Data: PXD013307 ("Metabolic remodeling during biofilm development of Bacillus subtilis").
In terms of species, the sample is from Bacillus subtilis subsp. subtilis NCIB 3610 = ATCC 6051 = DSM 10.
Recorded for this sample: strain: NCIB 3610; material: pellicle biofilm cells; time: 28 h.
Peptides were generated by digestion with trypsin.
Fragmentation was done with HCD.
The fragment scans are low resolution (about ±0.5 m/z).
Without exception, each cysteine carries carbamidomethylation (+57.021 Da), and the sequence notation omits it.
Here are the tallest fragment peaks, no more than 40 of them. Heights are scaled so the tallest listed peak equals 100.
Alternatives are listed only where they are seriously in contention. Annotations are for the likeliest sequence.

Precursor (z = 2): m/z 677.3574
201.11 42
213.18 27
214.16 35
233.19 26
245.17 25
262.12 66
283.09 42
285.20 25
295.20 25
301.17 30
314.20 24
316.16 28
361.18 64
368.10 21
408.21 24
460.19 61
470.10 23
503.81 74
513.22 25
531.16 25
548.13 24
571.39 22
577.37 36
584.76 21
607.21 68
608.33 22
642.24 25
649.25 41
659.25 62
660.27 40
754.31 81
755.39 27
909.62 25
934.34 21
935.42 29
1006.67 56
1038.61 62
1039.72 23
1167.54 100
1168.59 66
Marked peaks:
262.12 → y2
361.18 → y3
460.19 → y4
607.21 → y5
754.31 → y6
1038.61 → y9
1167.54 → y10
584.76 → y10²⁺
316.16 → b3
245.17 → y2-NH3
470.10 → b5-NH3
608.33 → y5 isotope
755.39 → y6 isotope
1039.72 → y9 isotope
1168.59 → y10 isotope
Assignment: SVEGNLFFVVDK
Confidence: 99%
Mods: none
Calculated mass: 1352.6976 Da
Precursor mass error: +1.9 ppm
Protein: Uncharacterized lipoprotein YcdA (ycdA, O34538)
Protein positions: 121-132
Stretches of unproven order: S1-V2, G4-L6, D11-K12